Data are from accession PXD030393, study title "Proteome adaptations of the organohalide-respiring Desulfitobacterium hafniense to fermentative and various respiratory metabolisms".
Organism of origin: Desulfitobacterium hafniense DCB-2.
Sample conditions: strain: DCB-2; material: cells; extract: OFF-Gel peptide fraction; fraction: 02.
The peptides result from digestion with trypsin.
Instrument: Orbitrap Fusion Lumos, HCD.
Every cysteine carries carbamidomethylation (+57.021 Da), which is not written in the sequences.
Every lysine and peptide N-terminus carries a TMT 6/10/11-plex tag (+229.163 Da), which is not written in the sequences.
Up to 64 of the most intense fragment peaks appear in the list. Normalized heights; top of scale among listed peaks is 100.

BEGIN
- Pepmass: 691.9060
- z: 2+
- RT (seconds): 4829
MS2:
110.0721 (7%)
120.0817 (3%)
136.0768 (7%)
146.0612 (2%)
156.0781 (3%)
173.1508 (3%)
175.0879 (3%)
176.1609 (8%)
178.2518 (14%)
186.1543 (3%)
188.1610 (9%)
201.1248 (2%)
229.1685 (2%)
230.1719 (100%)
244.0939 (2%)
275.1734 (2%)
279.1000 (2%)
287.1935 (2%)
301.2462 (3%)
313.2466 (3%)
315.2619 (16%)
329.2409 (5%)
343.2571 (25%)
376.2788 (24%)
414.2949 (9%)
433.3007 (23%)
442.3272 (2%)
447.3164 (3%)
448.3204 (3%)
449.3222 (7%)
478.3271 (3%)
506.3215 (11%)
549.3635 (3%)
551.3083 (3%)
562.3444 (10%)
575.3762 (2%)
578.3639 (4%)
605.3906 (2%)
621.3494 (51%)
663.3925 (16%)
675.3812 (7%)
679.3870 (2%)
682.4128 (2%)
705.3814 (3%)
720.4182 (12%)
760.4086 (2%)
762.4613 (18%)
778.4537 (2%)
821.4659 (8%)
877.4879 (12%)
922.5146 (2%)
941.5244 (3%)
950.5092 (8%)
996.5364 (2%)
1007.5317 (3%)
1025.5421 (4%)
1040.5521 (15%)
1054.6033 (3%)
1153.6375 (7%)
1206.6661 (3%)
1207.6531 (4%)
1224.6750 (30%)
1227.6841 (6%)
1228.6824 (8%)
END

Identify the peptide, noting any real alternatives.
LYDVTEGK (confident, 99%)

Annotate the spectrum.
- y1, 376.2788
- y2, 433.3007
- y3, 562.3444
- y4, 663.3925
- y5, 762.4613
- y6, 877.4879
- y7, 1040.5521
- b1, 343.2571
- b2, 506.3215
- b3, 621.3494
- b4, 720.4182
- b5, 821.4659
- b6, 950.5092
- b7, 1007.5317
- a1, 315.2619
- a2, 478.3271
- a6, 922.5146
- int. VT, 201.1248
- int. YD, 279.1000
- imm Y, 136.0768
- tag ion, 230.1719

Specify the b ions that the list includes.
b1, b2, b3, b4, b5, b6 and b7.

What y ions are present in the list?
y1, y2, y3, y4, y5, y6 and y7.

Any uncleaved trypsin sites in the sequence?
Missed cleavages: none.

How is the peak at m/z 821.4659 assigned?
Ion: b5. m/z: 821.4659. Corresponds to the first 5 residues (LYDVT), charge 1+.